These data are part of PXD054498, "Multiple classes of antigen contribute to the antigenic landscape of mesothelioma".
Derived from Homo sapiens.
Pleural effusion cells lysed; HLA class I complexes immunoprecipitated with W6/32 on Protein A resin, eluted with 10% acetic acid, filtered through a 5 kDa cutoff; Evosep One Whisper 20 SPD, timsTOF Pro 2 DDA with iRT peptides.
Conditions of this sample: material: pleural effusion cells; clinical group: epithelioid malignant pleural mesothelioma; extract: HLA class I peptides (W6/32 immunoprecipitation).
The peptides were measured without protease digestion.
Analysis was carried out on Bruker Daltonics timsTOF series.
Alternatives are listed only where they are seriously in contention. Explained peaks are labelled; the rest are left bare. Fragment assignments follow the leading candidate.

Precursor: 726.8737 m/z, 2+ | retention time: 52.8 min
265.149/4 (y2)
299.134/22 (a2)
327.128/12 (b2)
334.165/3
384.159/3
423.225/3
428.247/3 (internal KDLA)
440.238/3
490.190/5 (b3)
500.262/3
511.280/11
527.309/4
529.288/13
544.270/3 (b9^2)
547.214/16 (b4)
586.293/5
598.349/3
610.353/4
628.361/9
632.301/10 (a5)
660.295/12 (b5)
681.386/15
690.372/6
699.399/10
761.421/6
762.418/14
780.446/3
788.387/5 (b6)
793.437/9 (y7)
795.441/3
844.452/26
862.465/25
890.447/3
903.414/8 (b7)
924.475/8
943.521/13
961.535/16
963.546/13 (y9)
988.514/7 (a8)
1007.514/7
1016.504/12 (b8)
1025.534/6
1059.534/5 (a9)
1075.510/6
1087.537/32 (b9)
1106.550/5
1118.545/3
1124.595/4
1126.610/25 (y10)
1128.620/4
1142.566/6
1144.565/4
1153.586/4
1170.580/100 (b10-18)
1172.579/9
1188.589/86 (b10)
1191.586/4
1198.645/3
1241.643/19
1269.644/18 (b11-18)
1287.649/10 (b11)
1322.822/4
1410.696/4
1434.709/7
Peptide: YYYGIKDLATVF - 99%
Modifications: none
Chemical formula: C72H101N13O19
Monoisotopic mass: 1451.7337 Da
Precursor error: -0.6 ppm
Explained intensity: 58%
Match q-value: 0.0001